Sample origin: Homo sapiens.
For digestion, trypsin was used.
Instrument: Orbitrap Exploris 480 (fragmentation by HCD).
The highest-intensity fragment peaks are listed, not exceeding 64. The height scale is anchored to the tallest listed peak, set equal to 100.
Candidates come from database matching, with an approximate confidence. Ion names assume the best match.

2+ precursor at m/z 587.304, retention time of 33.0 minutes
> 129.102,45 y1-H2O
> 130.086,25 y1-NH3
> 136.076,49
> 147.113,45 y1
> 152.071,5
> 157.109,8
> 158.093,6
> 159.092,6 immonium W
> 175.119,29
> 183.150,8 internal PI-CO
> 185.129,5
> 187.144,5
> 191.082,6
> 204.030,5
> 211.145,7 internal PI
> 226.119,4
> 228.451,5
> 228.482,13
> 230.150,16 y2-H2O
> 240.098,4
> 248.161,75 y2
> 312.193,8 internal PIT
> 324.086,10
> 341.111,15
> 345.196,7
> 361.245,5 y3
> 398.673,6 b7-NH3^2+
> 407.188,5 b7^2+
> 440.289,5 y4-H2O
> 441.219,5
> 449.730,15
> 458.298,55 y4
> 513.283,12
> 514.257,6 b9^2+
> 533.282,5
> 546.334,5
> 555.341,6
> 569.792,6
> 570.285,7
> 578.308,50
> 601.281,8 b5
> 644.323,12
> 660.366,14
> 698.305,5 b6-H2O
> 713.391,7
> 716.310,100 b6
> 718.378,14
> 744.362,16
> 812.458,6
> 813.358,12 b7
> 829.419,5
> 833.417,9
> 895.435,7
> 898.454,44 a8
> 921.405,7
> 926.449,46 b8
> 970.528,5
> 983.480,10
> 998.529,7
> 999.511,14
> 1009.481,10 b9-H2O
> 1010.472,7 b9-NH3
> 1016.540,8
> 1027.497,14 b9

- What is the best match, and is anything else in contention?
  GSNWRDPITK
Confidence: confident, 98%

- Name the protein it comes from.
  Pre-mRNA-splicing factor CWC22 homolog (CWC22, Q9HCG8), residues 774 to 783.

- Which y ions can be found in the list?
  y1, y2, y3 and y4.

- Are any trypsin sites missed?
  Yes; the enzyme missed 1, after R5.